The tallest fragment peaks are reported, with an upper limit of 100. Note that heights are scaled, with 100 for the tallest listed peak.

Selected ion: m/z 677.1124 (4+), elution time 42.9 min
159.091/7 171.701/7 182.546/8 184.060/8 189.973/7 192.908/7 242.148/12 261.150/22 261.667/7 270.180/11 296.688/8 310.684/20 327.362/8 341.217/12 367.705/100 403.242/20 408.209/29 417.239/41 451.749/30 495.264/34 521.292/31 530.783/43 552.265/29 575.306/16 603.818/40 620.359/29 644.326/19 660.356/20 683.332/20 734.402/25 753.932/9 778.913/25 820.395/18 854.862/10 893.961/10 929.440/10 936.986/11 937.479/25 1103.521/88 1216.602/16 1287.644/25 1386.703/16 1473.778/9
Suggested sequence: RGGHLVNVSSAAGLVALPWHGAYSASK (0.99)
Mods: none
Monoisotopic mass: 2704.4198 Da
Precursor error: +0.3 ppm
Explained intensity: 83%
Bonds covered: 13 of 26
From protein: Short chain dehydrogenase (MSMEG_1011, A0QR74)
Protein's organism: Mycolicibacterium smegmatis
Precursor neutral mass: 2704.420 Da
Residues whose order the peaks leave open: R1-H4, S9-A12, P18-W19, G21-K27
Peaks accounted for: 159.091: immonium W, 242.148: int AGL, 261.150: b5^2, 270.180: int GLV, 310.684: b6^2, 341.217: int AGLV, 367.705: b7^2, 408.209: b4, 417.239: b8^2, 451.749: b9-H2O^2, 495.264: b10-H2O^2, 521.292: b5, 530.783: b11-H2O^2, 552.265: y10^2, 575.306: b12^2, 603.818: b13^2, 620.359: b6, 644.326: y12^2, 660.356: b14^2, 683.332: y7, 734.402: b7, 778.913: y15^2, 820.395: y8, 936.986: y19^2, 1103.521: y10, 1216.602: y11, 1287.644: y12, 1386.703: y13

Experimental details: The sample is from Mycolicibacterium smegmatis. Sample conditions: material: cells; genotype: wild type (untagged); time: stationary phase (24 h); medium: Middlebrook 7H9 with 0.2% glycerol and 0.05% Tween 80; extract: anti-FLAG immunoprecipitation eluate. The peptides come from proteins digested with trypsin. MS/MS on Orbitrap Fusion Lumos, fragmentation by HCD.